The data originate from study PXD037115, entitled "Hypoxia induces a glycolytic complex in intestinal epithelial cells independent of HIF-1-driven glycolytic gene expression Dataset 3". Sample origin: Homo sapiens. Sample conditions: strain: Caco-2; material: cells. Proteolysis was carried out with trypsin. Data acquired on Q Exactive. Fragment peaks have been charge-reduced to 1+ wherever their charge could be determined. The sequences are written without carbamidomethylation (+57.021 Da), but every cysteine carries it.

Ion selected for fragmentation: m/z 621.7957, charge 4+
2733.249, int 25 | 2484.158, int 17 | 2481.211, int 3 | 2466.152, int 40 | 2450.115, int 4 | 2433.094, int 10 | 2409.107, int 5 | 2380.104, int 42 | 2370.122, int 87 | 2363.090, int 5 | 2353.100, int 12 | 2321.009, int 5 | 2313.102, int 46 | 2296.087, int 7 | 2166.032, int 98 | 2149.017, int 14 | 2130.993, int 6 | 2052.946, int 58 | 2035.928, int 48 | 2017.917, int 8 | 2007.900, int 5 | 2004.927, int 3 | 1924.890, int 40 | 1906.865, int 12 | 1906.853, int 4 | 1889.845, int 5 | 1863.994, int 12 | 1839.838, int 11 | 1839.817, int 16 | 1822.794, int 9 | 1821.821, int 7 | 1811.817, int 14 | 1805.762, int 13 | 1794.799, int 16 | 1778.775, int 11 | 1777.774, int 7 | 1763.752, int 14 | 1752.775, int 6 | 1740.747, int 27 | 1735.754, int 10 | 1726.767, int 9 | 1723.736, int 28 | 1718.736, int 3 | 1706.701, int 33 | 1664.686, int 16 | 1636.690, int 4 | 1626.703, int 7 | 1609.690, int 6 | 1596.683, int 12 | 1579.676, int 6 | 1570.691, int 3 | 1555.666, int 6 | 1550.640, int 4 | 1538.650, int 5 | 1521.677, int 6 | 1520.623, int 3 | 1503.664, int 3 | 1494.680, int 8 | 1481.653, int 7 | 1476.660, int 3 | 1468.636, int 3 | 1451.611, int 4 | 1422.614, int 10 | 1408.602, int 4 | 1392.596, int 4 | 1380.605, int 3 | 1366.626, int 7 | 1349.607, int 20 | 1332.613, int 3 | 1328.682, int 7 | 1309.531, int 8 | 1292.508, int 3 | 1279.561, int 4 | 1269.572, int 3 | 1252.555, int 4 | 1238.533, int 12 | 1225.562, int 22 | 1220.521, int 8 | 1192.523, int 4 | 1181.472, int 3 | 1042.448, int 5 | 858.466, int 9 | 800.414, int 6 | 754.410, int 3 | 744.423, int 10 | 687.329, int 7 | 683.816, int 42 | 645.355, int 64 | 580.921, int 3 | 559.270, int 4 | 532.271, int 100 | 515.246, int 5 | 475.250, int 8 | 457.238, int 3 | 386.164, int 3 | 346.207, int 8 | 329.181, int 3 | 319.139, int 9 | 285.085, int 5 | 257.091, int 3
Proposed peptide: not identified
Neutral mass: 2483.154 Da